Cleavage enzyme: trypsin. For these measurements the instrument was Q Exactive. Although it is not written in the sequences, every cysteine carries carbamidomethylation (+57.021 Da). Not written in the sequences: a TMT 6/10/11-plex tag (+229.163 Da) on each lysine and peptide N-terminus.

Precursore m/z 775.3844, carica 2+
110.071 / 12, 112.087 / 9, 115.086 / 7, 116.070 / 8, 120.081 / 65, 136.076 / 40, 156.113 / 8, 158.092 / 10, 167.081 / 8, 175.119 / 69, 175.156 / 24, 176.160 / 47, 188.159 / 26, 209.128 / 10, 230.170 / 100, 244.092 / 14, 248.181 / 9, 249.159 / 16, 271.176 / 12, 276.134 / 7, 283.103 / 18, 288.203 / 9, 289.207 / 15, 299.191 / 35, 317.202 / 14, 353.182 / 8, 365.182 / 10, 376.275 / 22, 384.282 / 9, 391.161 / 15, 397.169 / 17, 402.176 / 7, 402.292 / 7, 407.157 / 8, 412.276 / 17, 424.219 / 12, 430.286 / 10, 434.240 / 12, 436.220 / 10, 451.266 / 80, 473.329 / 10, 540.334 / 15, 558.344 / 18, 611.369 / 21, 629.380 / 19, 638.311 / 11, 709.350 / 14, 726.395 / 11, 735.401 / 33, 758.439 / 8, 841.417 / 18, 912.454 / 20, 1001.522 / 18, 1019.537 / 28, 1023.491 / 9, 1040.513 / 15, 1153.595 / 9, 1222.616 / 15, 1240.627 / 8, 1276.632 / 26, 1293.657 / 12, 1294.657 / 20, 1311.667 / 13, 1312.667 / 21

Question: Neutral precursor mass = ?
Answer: The m/z less the proton mass (1.00728), all multiplied by 2, is 1548.754 Da.

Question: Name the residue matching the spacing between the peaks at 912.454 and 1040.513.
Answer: The match is glutamine (Q): gap 128.059, residue mass 128.059.

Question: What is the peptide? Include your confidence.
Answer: S[Phospho]LQAFQDYIR (confidence 99%)

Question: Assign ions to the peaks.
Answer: [(175.119, "y1"), (288.203, "y2"), (451.266, "y3"), (841.417, "y6"), (912.454, "y7"), (1040.513, "y8"), (1153.595, "y9"), (397.169, "b1"), (638.311, "b3"), (709.350, "b4"), (158.092, "y1-17"), (271.176, "y2-17"), (434.240, "y3-17"), (1023.491, "y8-17"), (412.276, "b2-98"), (540.334, "b3-98"), (611.369, "b4-98"), (758.439, "b5-98"), (1001.522, "b7-98"), (726.395, "parent-98^2"), (244.092, "QD internal"), (276.134, "FQ internal"), (391.161, "FQD internal"), (407.157, "QDY internal"), (112.087, "imm. R-17"), (120.081, "imm. F"), (136.076, "imm. Y"), (230.170, "cleaved tag")]

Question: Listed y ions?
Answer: y1, y2, y3, y6, y7, y8 and y9.

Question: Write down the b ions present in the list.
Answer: b1, b3 and b4.

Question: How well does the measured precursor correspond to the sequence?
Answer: By calculation the m/z is 775.3843, which means an error of +0.1 ppm.